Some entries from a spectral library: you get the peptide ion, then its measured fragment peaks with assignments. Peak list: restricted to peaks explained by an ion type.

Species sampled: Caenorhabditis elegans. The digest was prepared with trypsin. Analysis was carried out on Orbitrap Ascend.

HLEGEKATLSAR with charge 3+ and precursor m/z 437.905
110.071 65 immonium H
145.097 4 internal-AT-CO
158.092 5 y1-NH3
173.092 4 internal-AT
175.119 14 y1
187.144 8 internal-TL-CO
215.139 6 internal-TL
223.155 35 a2
229.129 3 y2-NH3
243.134 4 internal-LE
246.156 5 y2
251.150 48 b2
300.677 3 y6-H2O(2+)
316.161 5 y3-NH3
333.188 41 y3
338.674 4 b6-H2O(2+)
362.182 13 b3-H2O
373.729 7 y7(2+)
374.193 25 b7-H2O(2+)
380.192 8 b3
383.198 22 b7(2+)
424.717 6 b8-H2O(2+)
429.245 3 y4-NH3
431.902 41 precursor-H2O(3+)
433.722 6 b8(2+)
446.272 51 y4
457.757 3 y9-H2O(2+)
466.762 10 y9(2+)
481.258 2 b9-H2O(2+)
522.278 17 y10-H2O(2+)
529.310 5 y5-H2O
531.283 21 y10(2+)
538.262 10 a5
547.320 100 y5
548.247 2 b5-H2O
566.257 43 b5
578.820 6 y11-H2O(2+)
587.825 25 y11(2+)
600.346 11 y6-H2O
618.357 79 y6
694.352 16 b6
746.452 8 y7
747.385 3 b7-H2O
932.515 5 y9
Match confidence: firm